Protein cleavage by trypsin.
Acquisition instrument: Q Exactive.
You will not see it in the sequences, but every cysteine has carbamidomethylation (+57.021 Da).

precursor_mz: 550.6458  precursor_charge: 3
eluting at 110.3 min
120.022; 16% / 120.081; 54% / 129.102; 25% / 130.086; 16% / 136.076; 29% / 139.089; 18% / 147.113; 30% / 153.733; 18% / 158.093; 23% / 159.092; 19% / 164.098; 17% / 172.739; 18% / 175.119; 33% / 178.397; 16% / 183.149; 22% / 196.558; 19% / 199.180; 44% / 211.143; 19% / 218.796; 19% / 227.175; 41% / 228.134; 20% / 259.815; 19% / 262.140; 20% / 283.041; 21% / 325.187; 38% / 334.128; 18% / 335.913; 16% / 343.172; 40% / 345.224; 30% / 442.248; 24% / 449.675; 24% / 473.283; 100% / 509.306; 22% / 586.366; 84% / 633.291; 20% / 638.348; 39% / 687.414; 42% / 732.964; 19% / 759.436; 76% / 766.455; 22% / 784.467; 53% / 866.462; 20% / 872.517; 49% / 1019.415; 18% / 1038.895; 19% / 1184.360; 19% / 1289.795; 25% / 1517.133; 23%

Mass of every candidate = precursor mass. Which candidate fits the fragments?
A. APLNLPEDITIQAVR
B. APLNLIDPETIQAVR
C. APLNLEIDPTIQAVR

Answer: C
Matched b and y fragment ions: 6 for A, 6 for B and 9 for C.

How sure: confident
Matched peaks: y4 (473.28) | y5 (586.37) | y7 (784.47) | y6 (687.41) | b6 (638.35) | PLN internal (325.19) | y1 (175.12) | y3 (345.22) | y1-NH3 (158.09) | b5 (509.31) | y7-H2O (766.46) | b8 (866.46)